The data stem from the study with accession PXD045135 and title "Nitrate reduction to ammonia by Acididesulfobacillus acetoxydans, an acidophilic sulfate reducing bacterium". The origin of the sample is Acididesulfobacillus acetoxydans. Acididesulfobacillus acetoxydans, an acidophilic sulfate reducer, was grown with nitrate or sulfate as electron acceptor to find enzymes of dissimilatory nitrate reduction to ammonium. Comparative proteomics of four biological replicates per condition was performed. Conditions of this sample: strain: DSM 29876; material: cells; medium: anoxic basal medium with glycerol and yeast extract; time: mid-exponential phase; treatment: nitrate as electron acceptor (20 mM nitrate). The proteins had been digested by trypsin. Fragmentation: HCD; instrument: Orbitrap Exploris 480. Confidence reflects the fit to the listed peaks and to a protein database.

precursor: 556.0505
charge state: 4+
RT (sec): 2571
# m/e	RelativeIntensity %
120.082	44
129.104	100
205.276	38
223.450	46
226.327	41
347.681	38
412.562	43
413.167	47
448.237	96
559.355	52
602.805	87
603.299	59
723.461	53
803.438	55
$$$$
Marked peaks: 448.237 y4, 602.805 b11 2+, 803.438 y7, 413.167 int PDEA
Peptide: KYKADSVPDEAITELLMAAR
Estimated probability: 0.60
Other candidates: other (prob. 0.40)
Neutral mass: 2220.173 Da